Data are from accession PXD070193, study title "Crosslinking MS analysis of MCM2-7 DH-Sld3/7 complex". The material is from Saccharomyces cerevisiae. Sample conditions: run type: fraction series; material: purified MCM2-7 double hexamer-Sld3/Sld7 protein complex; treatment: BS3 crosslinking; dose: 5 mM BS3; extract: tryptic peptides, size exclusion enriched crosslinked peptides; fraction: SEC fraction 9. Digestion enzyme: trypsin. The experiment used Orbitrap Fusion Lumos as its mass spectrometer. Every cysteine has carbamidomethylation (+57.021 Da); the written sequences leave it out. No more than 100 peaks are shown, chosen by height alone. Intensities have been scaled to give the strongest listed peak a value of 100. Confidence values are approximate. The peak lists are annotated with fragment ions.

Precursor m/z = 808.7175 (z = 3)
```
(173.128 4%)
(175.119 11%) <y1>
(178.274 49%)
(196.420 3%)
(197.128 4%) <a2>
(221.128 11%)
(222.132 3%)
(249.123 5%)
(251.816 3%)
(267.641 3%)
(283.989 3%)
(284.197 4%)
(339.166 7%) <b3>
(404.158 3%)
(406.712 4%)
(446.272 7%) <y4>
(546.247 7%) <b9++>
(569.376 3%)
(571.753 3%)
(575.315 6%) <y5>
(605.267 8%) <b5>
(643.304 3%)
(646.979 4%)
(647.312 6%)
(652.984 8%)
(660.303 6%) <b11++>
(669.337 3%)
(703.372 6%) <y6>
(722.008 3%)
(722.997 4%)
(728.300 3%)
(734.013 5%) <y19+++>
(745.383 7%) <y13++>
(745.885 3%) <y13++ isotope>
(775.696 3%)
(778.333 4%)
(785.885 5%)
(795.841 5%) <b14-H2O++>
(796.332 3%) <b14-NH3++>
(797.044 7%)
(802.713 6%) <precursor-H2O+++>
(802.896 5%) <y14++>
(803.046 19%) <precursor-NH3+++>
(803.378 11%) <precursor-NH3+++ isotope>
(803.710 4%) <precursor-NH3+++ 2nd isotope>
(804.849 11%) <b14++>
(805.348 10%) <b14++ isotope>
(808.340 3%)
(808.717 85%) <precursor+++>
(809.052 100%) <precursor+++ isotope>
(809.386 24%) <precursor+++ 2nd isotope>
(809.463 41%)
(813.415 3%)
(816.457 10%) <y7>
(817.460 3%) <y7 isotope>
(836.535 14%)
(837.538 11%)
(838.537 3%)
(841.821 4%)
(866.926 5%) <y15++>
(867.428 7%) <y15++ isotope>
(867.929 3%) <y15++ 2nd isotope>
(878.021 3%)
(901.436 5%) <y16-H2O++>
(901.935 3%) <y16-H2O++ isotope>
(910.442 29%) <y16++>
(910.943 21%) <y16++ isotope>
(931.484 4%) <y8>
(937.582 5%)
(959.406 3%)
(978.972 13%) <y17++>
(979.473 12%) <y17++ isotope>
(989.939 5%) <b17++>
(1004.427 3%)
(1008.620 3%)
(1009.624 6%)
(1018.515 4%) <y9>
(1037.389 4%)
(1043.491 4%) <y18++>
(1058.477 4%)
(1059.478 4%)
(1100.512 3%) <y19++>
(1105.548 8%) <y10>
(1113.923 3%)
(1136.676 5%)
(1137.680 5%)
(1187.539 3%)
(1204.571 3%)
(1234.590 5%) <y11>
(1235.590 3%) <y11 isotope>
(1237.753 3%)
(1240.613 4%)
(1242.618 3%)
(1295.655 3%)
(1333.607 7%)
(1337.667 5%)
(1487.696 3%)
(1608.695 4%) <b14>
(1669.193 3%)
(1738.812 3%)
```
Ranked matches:
1. [-17.0265]-QINEHSQDRVESSDIQEALSR | 99%
Modifications: cyclisation to pyroglutamate on the N-terminus
Formula: C98H158N32O40
Calculated mass: 2423.1313 Da
Error: -0.3 ppm
Share of listed intensity explained: 62%
Source protein: DNA replication licensing factor MCM4 (MCM4, P30665)
Species: Saccharomyces cerevisiae
Neutral mass: 2423.131 Da